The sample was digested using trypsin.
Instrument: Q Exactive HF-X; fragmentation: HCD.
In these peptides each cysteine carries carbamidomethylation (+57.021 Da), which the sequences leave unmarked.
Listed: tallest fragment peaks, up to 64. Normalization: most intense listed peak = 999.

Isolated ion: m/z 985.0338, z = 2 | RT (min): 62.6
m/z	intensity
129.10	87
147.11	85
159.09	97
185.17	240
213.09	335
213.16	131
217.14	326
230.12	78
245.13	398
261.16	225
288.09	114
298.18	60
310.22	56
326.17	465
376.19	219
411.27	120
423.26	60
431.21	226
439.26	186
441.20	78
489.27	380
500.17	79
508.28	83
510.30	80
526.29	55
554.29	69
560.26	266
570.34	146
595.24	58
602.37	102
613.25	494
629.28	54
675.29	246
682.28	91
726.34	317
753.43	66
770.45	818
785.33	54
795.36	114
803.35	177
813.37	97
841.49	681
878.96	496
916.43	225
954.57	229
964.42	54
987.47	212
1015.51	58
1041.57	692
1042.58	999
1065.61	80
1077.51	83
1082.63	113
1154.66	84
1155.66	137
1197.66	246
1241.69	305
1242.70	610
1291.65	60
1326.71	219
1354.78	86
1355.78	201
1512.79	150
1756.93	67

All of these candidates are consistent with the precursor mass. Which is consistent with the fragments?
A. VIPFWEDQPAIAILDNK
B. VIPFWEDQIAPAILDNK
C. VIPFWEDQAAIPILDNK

Result: B, VIPFWEDQIAPAILDNK. Matched b and y ions: 13 for A, 15 for B and 13 for C.

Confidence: 0.90
Ion assignments: 129.10: y(1)-H2O, 147.11: y(1), 159.09: W immonium, 185.17: a(2), 213.16: b(2), 261.16: y(2), 310.22: b(3), 376.19: y(3), 431.21: int PFW, 489.27: y(4), 510.30: int PAILD, 560.26: int PFWE, 675.29: int PFWED, 753.43: y(7)-NH3, 770.45: y(7), 803.35: int PFWEDQ, 841.49: y(8), 878.96: y(15)^2, 954.57: y(9), 1015.51: b(8), 1065.61: y(10)-NH3, 1082.63: y(10), 1197.66: y(11), 1326.71: y(12), 1512.79: y(13)
Looks chimeric with: DGDPDLISIPTSSVFYLK (2+), giving 288.09: b(3), 423.26: y(3), 500.17: b(5), 570.34: y(4), 613.25: b(6), 726.34: b(7), 813.37: b(8), 1041.57: y(9), 1154.66: y(10), 1241.69: y(11), 1354.78: y(12)